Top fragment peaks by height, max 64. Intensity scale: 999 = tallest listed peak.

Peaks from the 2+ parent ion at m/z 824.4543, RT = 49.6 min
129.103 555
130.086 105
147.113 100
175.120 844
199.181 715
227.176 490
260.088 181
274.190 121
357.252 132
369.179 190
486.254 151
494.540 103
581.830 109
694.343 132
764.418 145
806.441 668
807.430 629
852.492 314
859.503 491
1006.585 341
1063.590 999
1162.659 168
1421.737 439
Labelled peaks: 175.120: y1 +R, 274.190: y2 +V, 859.503: y8, 1006.585: y9 +F, 1063.590: y10 +G, 1162.659: y11 +V, 581.830: y11++, 1421.737: y14 +SGD, 227.176: b2 +LL, 486.254: b5 +SGD, 199.181: a2, 260.088: internal-SGD
Rank 1: LLSGDVGFGKTEVAVR
ID confidence: 0.90
PTMs: none
Calculated monoisotopic mass: 1646.8992 Da
Share of listed intensity explained: 62%
Bonds covered: 7 of 15
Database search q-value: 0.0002
Order not shown by the fragments: S3-D5, G9-A14

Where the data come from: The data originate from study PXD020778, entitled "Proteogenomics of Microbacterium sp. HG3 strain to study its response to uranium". Species sampled: Microbacterium sp. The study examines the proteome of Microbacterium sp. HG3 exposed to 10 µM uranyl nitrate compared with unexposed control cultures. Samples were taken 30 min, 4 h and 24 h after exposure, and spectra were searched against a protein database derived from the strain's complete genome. Enzyme used for proteolysis: trypsin. Measurements were performed with Q Exactive HF as the instrument.